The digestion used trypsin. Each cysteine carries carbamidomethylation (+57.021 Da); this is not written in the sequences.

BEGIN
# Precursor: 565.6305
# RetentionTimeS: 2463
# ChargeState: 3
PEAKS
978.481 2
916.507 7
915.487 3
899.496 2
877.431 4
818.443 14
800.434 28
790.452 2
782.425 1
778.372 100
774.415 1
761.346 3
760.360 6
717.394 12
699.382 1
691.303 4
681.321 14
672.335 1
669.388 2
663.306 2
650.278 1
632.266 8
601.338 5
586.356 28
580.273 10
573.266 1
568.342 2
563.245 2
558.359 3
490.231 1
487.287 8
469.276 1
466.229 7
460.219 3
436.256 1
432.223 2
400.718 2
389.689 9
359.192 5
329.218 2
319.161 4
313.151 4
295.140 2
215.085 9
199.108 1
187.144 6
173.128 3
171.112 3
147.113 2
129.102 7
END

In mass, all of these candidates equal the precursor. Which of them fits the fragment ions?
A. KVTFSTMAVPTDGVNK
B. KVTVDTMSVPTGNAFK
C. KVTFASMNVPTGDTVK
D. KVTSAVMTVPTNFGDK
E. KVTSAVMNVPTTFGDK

Answer: D
Number of matched b and y ions: 2 for A, 2 for B, 3 for C, 13 for D and 8 for E.

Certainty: very high
Peak identities: 147.113 = y1 +K, 319.161 = y3 +GD, 466.229 = y4 +F, 580.273 = y5 +N, 681.321 = y6 +T, 778.372 = y7 +P, 389.689 = y7++, 978.481 = y9 +TV, 329.218 = b3 +KVT, 487.287 = b5 +SA, 586.356 = b6 +V, 717.394 = b7 +M, 818.443 = b8 +T, 129.102 = y1-H2O, 563.245 = y5-NH3, 663.306 = y6-H2O, 760.360 = y7-H2O, 761.346 = y7-NH3, 469.276 = b5-H2O, 568.342 = b6-H2O, 699.382 = b7-H2O, 800.434 = b8-H2O, 400.718 = b8-H2O++, 899.496 = b9-H2O, 558.359 = a6, 790.452 = a8, 171.112 = int. AV, 199.108 = int. PT, 295.140 = int. PTN-H2O, 313.151 = int. PTN, 359.192 = int. VTSA, 460.219 = int. PTNF, 632.266 = int. PTNFGD